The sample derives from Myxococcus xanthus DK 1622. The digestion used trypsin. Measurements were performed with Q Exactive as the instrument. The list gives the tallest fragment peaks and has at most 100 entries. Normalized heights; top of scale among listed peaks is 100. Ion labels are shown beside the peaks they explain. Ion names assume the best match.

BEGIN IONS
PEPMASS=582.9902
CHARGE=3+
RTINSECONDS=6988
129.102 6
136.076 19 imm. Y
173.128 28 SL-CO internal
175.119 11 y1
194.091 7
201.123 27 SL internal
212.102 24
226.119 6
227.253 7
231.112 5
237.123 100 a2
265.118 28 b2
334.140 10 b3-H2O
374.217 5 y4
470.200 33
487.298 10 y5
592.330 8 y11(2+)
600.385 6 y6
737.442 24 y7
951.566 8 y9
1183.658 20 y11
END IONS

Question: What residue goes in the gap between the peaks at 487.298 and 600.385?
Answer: The separation is 113.087, consistent with leucine or isoleucine (L/I) at residue mass 113.084.

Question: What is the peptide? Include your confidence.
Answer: TYSLVTMTLHLLAGAR
Probability: 0.99

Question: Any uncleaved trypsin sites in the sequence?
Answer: There are none.

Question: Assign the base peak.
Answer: The peak at m/z 237.123 is a2: the first 2 residues (TY), charge 1+, minus CO.

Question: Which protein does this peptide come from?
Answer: DNA 3'-5' helicase (MXAN_2617, Q1D937), residues 25 to 40.